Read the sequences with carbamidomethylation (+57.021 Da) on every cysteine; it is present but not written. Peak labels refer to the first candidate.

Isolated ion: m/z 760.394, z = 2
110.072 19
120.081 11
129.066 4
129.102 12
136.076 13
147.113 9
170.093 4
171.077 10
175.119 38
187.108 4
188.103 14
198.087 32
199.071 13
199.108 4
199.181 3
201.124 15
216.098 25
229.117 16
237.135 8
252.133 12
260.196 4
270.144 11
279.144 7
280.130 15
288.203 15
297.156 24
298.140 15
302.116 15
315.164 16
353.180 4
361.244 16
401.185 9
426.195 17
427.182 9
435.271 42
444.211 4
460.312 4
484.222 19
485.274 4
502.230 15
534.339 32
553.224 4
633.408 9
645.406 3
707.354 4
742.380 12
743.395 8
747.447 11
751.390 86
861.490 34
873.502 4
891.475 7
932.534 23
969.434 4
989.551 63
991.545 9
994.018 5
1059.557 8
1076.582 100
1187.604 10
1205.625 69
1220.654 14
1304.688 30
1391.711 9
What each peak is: 120.081 immonium F, 129.066 internal GA, 175.119 y1, 187.108 internal SV, 188.103 a2, 198.087 b2-H2O, 199.071 b2-NH3, 201.124 internal VE-CO, 216.098 b2, 229.117 internal VE, 288.203 y2, 297.156 b3-H2O, 298.140 b3-NH3, 315.164 b3, 426.195 b4-H2O, 427.182 b4-NH3, 435.271 y3, 444.211 b4, 534.339 y4, 633.408 y5, 747.447 y6, 751.390 prec-H2O 2+, 861.490 y7, 932.534 y8, 969.434 b10-NH3, 989.551 y9, 1059.557 y10-NH3, 1076.582 y10, 1187.604 y11-H2O, 1205.625 y11, 1304.688 y12, 1391.711 y13
Putative IDs: {"QSVESGANNVVFIR": "99%"}
Modifications: none
Intensity explained: 74%
Backbone bonds with an ion: 13 of 13
From protein: THUMP domain-containing protein 1 (THUMPD1, Q9NXG2)
Location: 118-131
Taxon: Homo sapiens
Measured neutral mass: 1518.773 Da
Residues the ladder does not order: none

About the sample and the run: The sample derives from Homo sapiens. Conditions of this sample: run type: fraction series; strain: Hep3B; material: cells; health: hepatocellular carcinoma; method: Q Exactive, data-dependent LC-MS/MS; fraction: fraction 4. MS/MS fragmentation: HCD.